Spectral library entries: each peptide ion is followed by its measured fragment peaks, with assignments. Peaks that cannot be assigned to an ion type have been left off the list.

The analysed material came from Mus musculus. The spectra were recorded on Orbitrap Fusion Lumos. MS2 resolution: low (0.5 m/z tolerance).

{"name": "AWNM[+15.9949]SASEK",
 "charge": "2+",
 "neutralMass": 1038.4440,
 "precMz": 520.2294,
 "mz_array": [129.19,147.12,159.07,230.25,240.14,258.13,276.15,363.17,372.11,434.37,668.29,765.28,782.27,783.24],
 "intensity_array": [57,51,49,100,26,69,21,38,15,22,32,20,71,17],
 "annotation": ["y1-H2O","y1","imm(W)","a2","b2-H2O","b2","y2","y3","b3","y4","y6","y7-NH3","y7","y7 isotope"]}
Reliability: very high

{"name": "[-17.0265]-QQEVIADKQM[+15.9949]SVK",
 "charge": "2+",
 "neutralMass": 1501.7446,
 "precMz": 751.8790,
 "mz_array": [129.07,147.13,212.18,229.16,240.12,246.15,333.16,341.28,352.15,369.17,370.08,440.14,451.32,461.87,468.16,469.13,480.19,518.35,590.24,608.30,736.41,851.42,922.43,923.43,1035.57,1036.45],
 "intensity_array": [27,16,9,6,62,6,5,13,19,100,13,22,5,6,28,6,7,8,6,8,8,8,21,8,15,7],
 "annotation": ["y1-H2O","y1","a2","y2-NH3","b2","y2","y3","a3","b3-NH3","b3","b3 isotope","a4","b4-NH3","y8^2+","b4","b4 isotope","y4","y9^2+","y5-H2O","y5","y6","y7","y8","y8 isotope","y9","y9 isotope"]}
Reliability: very high

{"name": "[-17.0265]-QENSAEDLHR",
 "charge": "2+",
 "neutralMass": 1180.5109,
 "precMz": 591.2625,
 "mz_array": [157.08,175.14,213.09,241.07,312.21,355.17,414.19,424.13,425.22,426.25,442.17,540.19,541.25,582.37,651.28,669.32,670.23,740.26,741.32,827.39],
 "intensity_array": [16,100,26,26,43,22,15,50,75,22,23,52,19,13,14,59,17,49,20,20],
 "annotation": ["y1-H2O","y1","a2","b2","y2","b3","a4 or y7^2+","b4-H2O","y3","y3 isotope","b4","y4","y4 isotope","prec-H2O^2+","y5-H2O","y5","y5 isotope","y6","y6 isotope","y7"]}
Reliability: very high

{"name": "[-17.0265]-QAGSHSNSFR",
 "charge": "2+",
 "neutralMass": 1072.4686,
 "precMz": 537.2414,
 "mz_array": [155.07,158.08,175.15,183.12,299.13,305.28,322.19,327.17,365.33,374.30,391.33,446.20,464.14,506.22,523.31,524.31,528.23,551.39,592.30,593.27,610.28,611.32,665.30,734.28,747.41,748.32,752.26,834.34,891.38],
 "intensity_array": [8,11,31,12,6,7,7,4,25,33,7,13,19,7,30,6,13,10,5,8,100,26,5,6,19,10,4,4,4],
 "annotation": ["a2","y1-NH3","y1","b2","a4","y2-NH3","y2","b4","y6-H2O^2+","y6^2+","y3-H2O","b5-H2O or y8^2+","b5","y4-NH3","y4","y4 isotope","prec-H2O^2+","b6","y5-H2O","y5-NH3","y5","y5 isotope","b7","b8-H2O","y6","y6 isotope","b8","y7","y8"]}
Reliability: very high